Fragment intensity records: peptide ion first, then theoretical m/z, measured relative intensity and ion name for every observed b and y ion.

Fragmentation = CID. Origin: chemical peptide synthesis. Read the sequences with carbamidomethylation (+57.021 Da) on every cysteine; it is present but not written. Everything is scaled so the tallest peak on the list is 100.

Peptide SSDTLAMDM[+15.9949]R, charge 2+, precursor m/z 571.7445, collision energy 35
175.119 ... 2 (y1)
290.098 ... 3 (b3)
322.154 ... 25 (y2)
391.146 ... 11 (b4)
427.199 ... 1 (y7++)
437.181 ... 24 (y3)
484.712 ... 7 (y8++)
504.230 ... 50 (b5)
528.228 ... 5 (y9++)
575.267 ... 1 (b6)
639.259 ... 100 (y5)
706.308 ... 12 (b7)
752.343 ... 22 (y6)
821.335 ... 6 (b8)
853.391 ... 8 (y7)
968.370 ... 9 (b9)

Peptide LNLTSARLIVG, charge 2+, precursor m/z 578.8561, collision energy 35
175.108 ... 10 (y2)
228.134 ... 13 (b2)
288.192 ... 3 (y3)
341.218 ... 9 (b3)
401.276 ... 3 (y4)
435.264 ... 10 (b8++)
442.266 ... 6 (b4)
465.293 ... 4 (y9++)
491.806 ... 70 (b9++)
522.314 ... 7 (y10++)
529.298 ... 6 (b5)
541.340 ... 88 (b10++)
557.377 ... 12 (y5)
600.335 ... 1 (b6)
628.414 ... 10 (y6)
715.446 ... 22 (y7)
756.436 ... 9 (b7)
816.494 ... 29 (y8)
869.520 ... 20 (b8)
929.578 ... 16 (y9)
982.604 ... 100 (b9)
1043.621 ... 6 (y10)

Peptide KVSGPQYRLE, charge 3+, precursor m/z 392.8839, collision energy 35
148.060 ... 6 (y1)
228.171 ... 7 (b2)
235.142 ... 6 (b5++)
261.145 ... 6 (y2)
290.658 ... 17 (y4++)
299.171 ... 58 (b6++)
315.203 ... 6 (b3)
354.687 ... 1 (y5++)
372.224 ... 40 (b4)
380.703 ... 16 (b7++)
403.214 ... 4 (y6++)
417.246 ... 14 (y3)
431.725 ... 6 (y7++)
458.754 ... 12 (b8++)
469.277 ... 6 (b5)
475.241 ... 14 (y8++)
515.296 ... 20 (b9++)
524.775 ... 9 (y9++)
580.309 ... 100 (y4)
597.336 ... 7 (b6)
708.367 ... 5 (y5)

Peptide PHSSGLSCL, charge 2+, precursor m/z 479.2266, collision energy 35
233.606 ... 2 (b5++)
235.119 ... 9 (b2)
290.148 ... 3 (b6++)
292.133 ... 30 (y2)
322.151 ... 5 (b3)
333.664 ... 6 (b7++)
379.165 ... 71 (y3)
409.183 ... 4 (b4)
413.679 ... 71 (b8++)
430.700 ... 2 (y8++)
466.204 ... 5 (b5)
492.249 ... 3 (y4)
549.270 ... 3 (y5)
579.289 ... 100 (b6)
636.302 ... 5 (y6)
666.321 ... 30 (b7)
723.334 ... 4 (y7)
826.351 ... 23 (b8)

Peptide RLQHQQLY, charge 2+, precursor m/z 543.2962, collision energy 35
182.081 ... 4 (y1)
270.192 ... 1 (b2)
295.165 ... 4 (y2)
332.188 ... 6 (b5++)
396.217 ... 100 (b6++)
398.251 ... 8 (b3)
423.224 ... 2 (y3)
452.759 ... 91 (b7++)
535.310 ... 49 (b4)
663.369 ... 15 (b5)
688.341 ... 5 (y5)
791.427 ... 9 (b6)
904.511 ... 2 (b7)

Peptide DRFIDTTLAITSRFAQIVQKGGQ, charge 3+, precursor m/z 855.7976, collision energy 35
389.214 ... 13 (y4)
517.273 ... 8 (y5)
532.288 ... 6 (b4)
616.341 ... 12 (y6)
624.335 ... 1 (b11++)
647.315 ... 34 (b5)
659.865 ... 2 (y12++)
667.851 ... 1 (b12++)
710.389 ... 3 (y13++)
729.425 ... 5 (y7)
745.902 ... 12 (b13++)
748.362 ... 3 (b6)
766.931 ... 5 (y14++)
802.449 ... 5 (y15++)
819.436 ... 12 (b14++)
909.515 ... 2 (y17++)
918.984 ... 52 (b16++)
928.521 ... 2 (y9)
960.039 ... 33 (y18++)
962.494 ... 23 (b8)
975.526 ... 71 (b17++)
1017.553 ... 7 (y19++)
1025.060 ... 95 (b18++)
1033.531 ... 10 (b9)
1074.095 ... 3 (y20++)
1075.589 ... 16 (y10)
1089.089 ... 100 (b19++)
1146.615 ... 3 (b10)
1147.629 ... 10 (y21++)
1153.137 ... 26 (b20++)
1210.158 ... 2 (b22++)
1419.770 ... 2 (y13)
1532.854 ... 1 (y14)

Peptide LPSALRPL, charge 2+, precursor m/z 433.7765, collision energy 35
132.102 ... 2 (y1)
211.144 ... 12 (b2)
229.155 ... 5 (y2)
298.176 ... 2 (b3)
319.703 ... 8 (b6++)
328.708 ... 3 (y6++)
368.229 ... 11 (b7++)
369.213 ... 3 (b4)
377.235 ... 100 (y7++)
385.256 ... 5 (y3)
482.297 ... 1 (b5)
498.340 ... 12 (y4)
569.377 ... 5 (y5)
638.398 ... 9 (b6)
656.409 ... 29 (y6)
735.451 ... 4 (b7)
753.462 ... 4 (y7)

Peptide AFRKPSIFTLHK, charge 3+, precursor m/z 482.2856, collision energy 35
147.113 ... 3 (y1)
400.742 ... 17 (b7++)
471.774 ... 7 (y8++)
474.277 ... 13 (b8++)
498.303 ... 7 (y4)
503.309 ... 7 (b4)
524.801 ... 3 (b9++)
535.821 ... 7 (y9++)
581.343 ... 10 (b10++)
613.872 ... 3 (y10++)
645.372 ... 17 (y5)
649.872 ... 100 (b11++)

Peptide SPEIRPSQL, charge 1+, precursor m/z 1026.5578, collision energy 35
427.219 ... 3 (b4)
444.245 ... 7 (y4)
583.320 ... 23 (b5)
600.346 ... 11 (y5)
713.430 ... 100 (y6)
842.473 ... 12 (y7)
895.463 ... 11 (b8)
939.526 ... 2 (y8)

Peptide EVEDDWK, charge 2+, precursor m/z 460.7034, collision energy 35
147.113 ... 12 (y1)
229.118 ... 5 (b2)
333.192 ... 40 (y2)
346.648 ... 40 (y5++)
448.219 ... 40 (y3)
563.246 ... 100 (y4)
588.215 ... 9 (b5)
692.289 ... 44 (y5)
791.357 ... 1 (y6)

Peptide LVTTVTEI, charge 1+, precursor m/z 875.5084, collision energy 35
261.145 ... 2 (y2)
314.207 ... 3 (b3)
362.192 ... 3 (y3)
415.255 ... 15 (b4)
461.261 ... 5 (y4)
514.324 ... 59 (b5)
562.308 ... 12 (y5)
615.371 ... 27 (b6)
663.356 ... 29 (y6)
744.414 ... 100 (b7)
762.424 ... 12 (y7)

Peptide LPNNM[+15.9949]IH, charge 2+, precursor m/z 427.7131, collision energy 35
156.077 ... 7 (y1)
211.144 ... 12 (b2)
269.161 ... 2 (y2)
322.645 ... 4 (y5++)
371.171 ... 100 (y6++)
416.196 ... 2 (y3)
439.230 ... 2 (b4)
530.239 ... 3 (y4)
586.265 ... 3 (b5)
644.282 ... 12 (y5)
699.349 ... 8 (b6)
741.335 ... 5 (y6)

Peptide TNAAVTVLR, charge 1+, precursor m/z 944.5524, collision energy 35
287.135 ... 52 (b3)
288.203 ... 29 (y2)
358.172 ... 77 (b4)
387.271 ... 32 (y3)
457.241 ... 94 (b5)
488.319 ... 84 (y4)
558.288 ... 77 (b6)
587.388 ... 35 (y5)
657.357 ... 97 (b7)
658.425 ... 42 (y6)
729.462 ... 100 (y7)
770.441 ... 39 (b8)
843.505 ... 97 (y8)